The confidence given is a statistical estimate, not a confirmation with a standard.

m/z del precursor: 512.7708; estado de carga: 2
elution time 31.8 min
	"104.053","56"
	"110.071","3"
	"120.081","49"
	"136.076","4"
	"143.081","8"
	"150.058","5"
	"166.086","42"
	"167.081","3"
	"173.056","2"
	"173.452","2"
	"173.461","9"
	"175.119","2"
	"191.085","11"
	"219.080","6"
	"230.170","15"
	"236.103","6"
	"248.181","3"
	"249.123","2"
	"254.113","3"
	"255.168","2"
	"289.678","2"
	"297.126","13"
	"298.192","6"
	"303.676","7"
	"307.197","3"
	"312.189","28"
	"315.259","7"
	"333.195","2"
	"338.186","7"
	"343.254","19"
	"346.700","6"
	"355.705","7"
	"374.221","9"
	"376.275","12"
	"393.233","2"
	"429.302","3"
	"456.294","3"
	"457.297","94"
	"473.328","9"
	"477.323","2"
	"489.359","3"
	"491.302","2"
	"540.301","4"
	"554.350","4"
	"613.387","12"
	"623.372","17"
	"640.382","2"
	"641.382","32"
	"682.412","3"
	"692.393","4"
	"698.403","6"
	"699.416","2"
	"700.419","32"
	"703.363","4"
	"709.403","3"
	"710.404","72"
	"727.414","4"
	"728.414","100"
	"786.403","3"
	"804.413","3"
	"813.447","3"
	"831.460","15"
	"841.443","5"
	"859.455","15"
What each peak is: 166.086: y1, 297.126: y2, 343.254: b1, 457.297: b2, 554.350: b3, 641.382: b4, 728.414: b5, 859.455: b6, 623.372: b4-18, 710.404: b5-18, 841.443: b6-18, 315.259: a1, 429.302: a2, 613.387: a4, 700.419: a5, 831.460: a6, 191.085: internal SM-28, 219.080: internal SM, 104.053: imm(M), 120.081: imm(F), 230.170: whole tag
Putative peptide: [TMT6plex]-INPSSMF
Certainty: 0.98
PTMs: a TMT 6/10/11-plex tag on the N-terminus
Molecular formula: C43[13C]4H74N9[15N]O13S
Monoisotopic mass: 1023.5262 Da
Intensity explained: 75%
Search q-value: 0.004
Residues whose order the peaks leave open: none

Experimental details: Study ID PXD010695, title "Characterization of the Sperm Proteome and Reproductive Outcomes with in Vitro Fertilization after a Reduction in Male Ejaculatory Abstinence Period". Species sampled: Homo sapiens. Recorded for this sample: material: sperm from semen; clinical group: normal. Proteins were cut into peptides with trypsin. Fragmentation was carried out by HCD, with Orbitrap Fusion as the instrument.